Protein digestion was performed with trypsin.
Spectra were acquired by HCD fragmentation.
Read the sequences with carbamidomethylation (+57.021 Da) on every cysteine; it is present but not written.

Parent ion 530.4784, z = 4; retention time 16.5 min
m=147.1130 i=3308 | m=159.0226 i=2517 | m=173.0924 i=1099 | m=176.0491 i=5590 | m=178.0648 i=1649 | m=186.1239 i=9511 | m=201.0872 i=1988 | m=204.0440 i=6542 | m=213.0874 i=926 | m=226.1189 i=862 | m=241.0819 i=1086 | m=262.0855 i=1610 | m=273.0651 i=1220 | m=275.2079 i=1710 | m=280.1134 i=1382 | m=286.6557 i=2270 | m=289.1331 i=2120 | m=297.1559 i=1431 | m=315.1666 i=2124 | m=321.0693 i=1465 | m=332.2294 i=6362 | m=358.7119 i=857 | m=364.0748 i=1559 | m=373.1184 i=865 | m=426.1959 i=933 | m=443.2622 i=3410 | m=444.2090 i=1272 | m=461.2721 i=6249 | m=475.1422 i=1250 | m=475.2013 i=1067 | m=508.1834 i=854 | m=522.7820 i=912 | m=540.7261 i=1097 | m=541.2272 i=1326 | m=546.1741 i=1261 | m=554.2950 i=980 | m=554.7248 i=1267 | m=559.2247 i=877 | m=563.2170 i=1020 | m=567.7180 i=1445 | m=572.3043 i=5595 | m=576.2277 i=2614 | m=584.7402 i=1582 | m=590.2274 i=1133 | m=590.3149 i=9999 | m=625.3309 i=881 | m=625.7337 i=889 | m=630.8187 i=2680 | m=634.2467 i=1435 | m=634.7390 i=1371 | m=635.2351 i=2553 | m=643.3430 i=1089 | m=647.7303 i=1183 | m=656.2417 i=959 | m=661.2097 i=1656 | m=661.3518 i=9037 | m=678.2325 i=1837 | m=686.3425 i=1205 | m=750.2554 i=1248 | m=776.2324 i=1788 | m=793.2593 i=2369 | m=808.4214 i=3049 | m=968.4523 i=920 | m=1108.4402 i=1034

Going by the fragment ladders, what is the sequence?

The 4+ precursor ion, m/z 530.4784, has neutral mass 2117.884 Da.

For the y series, read from the C-terminus and start from water plus a proton (19.018):
y1 147.1130: +128.0952 = K
y2 275.2079: +128.0949 = K
y3 332.2294: +57.0215 = G
y4 461.2721: +129.0427 = E
y5 590.3149: +129.0428 = E
y6 661.3518: +71.0369 = A
y7 808.4214: +147.0696 = F
y8 968.4523: +160.0309 = C(+57.02)
What is left from the last y ion to MH+: 1150.44 = a gap, not read here

We read the b series from the N-terminus, starting from a proton (1.007):
b1 204.0440: +203.0367 = C(+57.02) with the terminal +43.01
b2 364.0748: +160.0308 = C(+57.02)
b? 678.2325: +314.1577 = tentatively K + W, or Q + W, order unknown
b? 793.2593: +115.0268 = D

The complement of y 968.4523 lies 358.19 from b 793.2593: a gap, not read here

Together the steps give [Carbamyl]-CC<gap 314.1577>D<gap 358.19>CFAEEGKK, with each open stretch written as its mass.

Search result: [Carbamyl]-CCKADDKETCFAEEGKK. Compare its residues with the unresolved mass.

314.1577 = KAD (calculated 314.159)
358.19 = KET (calculated 358.185)
Its calculated mass is 2117.882 Da, and the precursor gives 2117.884.

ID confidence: very high
Matched peaks: 147.11 y1; 173.09 internal AE-CO; 176.05 a1; 186.12 internal GK; 201.09 internal AE; 204.04 b1; 262.09 internal TC; 275.21 y2; 286.66 y5-H2O++; 289.13 internal CK; 315.17 internal KAD; 332.23 y3; 364.07 b2; 443.26 y4-H2O; 444.21 internal EEGK; 461.27 y4; 475.14 b3-NH3; 508.18 internal CFAE; 567.72 b9-NH3++; 572.30 y5-H2O; 576.23 b9++; 590.31 y5; 643.34 y6-H2O; 647.73 b10-NH3++; 656.24 b10++; 661.21 b5-NH3; 661.35 y6; 678.23 b5; 776.23 b6-NH3; 793.26 b6; 808.42 y7; 968.45 y8